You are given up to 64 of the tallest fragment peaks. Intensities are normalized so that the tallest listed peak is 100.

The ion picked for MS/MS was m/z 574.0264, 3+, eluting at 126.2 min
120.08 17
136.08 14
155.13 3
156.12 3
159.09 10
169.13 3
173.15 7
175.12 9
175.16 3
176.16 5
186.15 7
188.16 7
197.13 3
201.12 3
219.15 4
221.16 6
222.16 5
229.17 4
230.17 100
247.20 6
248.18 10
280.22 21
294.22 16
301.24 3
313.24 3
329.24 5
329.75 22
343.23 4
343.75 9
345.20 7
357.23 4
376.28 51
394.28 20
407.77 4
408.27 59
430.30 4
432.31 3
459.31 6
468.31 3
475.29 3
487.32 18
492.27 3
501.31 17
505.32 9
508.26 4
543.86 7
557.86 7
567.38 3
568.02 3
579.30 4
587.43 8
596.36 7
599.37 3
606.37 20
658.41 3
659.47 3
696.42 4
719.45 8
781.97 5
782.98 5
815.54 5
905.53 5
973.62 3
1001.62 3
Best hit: [TMT6plex]-K[TMT6plex]VEWLTEK[TMT6plex] (secure)
Molecular formula: C72[13C]12H137N14[15N]3O20
Theoretical neutral mass: 1719.0539 Da
Mass error: +2.0 ppm
Bonds covered: 7 of 7
Precursor neutral mass: 1719.057 Da
Order taken from the database: none
Annotation:
376.28: y1
505.32: y2
606.37: y3
719.45: y4
905.53: y5
587.43: b1
294.22: b1²⁺
343.75: b2²⁺
815.54: b3
408.27: b3²⁺
1001.62: b4
501.31: b4²⁺
557.86: b5²⁺
599.37: b6-H2O²⁺
973.62: a4
568.02: parent-H2O³⁺
159.09: imm. W
230.17: whole tag

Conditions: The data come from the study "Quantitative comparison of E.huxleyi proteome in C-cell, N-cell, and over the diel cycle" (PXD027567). Sample source (organism): Emiliania huxleyi. Protease: trypsin. Instrument: Q Exactive HF, HCD.